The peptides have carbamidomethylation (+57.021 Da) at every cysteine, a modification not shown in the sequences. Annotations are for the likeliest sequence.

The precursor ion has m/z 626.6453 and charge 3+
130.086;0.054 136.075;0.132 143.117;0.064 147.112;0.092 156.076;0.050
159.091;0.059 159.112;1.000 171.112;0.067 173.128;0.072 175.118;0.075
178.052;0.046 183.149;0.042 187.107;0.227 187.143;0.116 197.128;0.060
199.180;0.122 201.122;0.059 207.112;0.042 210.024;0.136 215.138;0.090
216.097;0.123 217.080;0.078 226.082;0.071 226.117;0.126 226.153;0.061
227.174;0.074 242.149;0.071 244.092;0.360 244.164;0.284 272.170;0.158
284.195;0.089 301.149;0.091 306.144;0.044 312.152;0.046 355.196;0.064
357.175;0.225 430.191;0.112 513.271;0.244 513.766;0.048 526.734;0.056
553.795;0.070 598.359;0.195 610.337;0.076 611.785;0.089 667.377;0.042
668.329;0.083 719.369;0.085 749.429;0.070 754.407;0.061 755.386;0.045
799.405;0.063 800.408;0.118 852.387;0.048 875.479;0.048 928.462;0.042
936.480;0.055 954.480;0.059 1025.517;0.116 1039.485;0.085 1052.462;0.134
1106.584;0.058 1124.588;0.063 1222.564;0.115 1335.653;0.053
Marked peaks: y1 +K 147.112, y2 +P 244.164, y5 +PKE 598.359, y7 +SS(+79.97) 852.387, y9 +AE 1052.462, y9++ 526.734, y11 +GL 1222.564, y11++ 611.785, y12 +L 1335.653, y12++ 668.329, b2 +SV 187.107, b3 +N 301.149, b4 +E 430.191, y1-NH3 130.086, y2-H2O 226.153, y3-H2O 355.196, y4-H2O++ 242.149, y6-H3PO4 667.377, y7-H3PO4 754.407, y9-H3PO4 954.480, y11-H3PO4 1124.588, a2 159.112, int. LG-CO 143.117, int. LG 171.112, int. IL-CO 199.180, int. NE-CO 216.097, int. ES 217.080, int. NE-H2O 226.082, int. IL 227.174, int. NE 244.092, int. ILG 284.195, int. NEI 357.175
Possible sequences: {"SVNEILGLAESS(+79.97)PKEPK": "90%", "SVNEILGLAES(+79.97)SPKEPK": "5%"}
Modifications: phosphorylation on S12; Calculated monoisotopic mass: 1876.9183 Da; Precursor mass error: -2.3 ppm; Source protein: Caspase activity and apoptosis inhibitor 1 (Caap1, Q8VDY9); Organism: Mus musculus; Observed mass: 1876.914 Da

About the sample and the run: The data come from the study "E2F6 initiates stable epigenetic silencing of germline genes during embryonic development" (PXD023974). The sample material stems from Mus musculus. The sample: strain: E14TG2a embryonic stem cells; material: nuclear extract; genotype: 3xHA-E2F6 expressing; treatment: anti-HA immunoprecipitation. Instrument = Q Exactive Plus.